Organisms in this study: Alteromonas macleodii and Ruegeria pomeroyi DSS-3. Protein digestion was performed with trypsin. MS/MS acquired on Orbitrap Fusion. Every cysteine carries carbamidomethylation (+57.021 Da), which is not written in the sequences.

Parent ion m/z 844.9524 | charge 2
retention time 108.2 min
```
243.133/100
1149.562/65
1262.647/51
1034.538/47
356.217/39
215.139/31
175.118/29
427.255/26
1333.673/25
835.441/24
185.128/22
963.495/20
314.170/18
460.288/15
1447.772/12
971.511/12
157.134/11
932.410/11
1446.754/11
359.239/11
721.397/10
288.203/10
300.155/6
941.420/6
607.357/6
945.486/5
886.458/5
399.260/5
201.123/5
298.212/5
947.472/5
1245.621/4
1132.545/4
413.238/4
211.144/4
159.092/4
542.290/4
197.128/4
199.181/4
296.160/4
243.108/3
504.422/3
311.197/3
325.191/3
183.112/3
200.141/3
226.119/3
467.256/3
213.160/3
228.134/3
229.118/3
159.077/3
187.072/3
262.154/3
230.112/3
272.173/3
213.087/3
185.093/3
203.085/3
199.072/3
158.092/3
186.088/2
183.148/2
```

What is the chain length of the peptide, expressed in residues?
It contains 15 residues.

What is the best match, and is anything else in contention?
IELALDAQNNFTALR, 0.99

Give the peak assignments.
- internal LA-28, 157.134
- y1-17, 158.092
- internal DA-28, 159.077
- y1, 175.118
- internal LA, 185.128
- internal DA, 187.072
- internal LD-28, 201.123
- a2, 215.139
- internal LD, 229.118
- internal QN, 243.108
- b2, 243.133
- y2, 288.203
- internal ELA-18, 296.160
- internal LAL, 298.212
- internal ALD, 300.155
- internal ELA, 314.170
- b3, 356.217
- y3, 359.239
- a4, 399.260
- internal LALD, 413.238
- b4, 427.255
- y4, 460.288
- y5, 607.357
- y6, 721.397
- y7, 835.441
- y8-18, 945.486
- y8, 963.495
- y9, 1034.538
- y10-17, 1132.545
- y10, 1149.562
- y11-17, 1245.621
- y11, 1262.647
- y12, 1333.673
- y13, 1446.754

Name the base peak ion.
m/z 243.133 is labelled b2, which refers to the first 2 residues (IE), charge 1+.

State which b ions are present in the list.
b2, b3 and b4.

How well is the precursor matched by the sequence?
The calculated m/z equals 844.9519; accordingly, the error equals +0.5 ppm.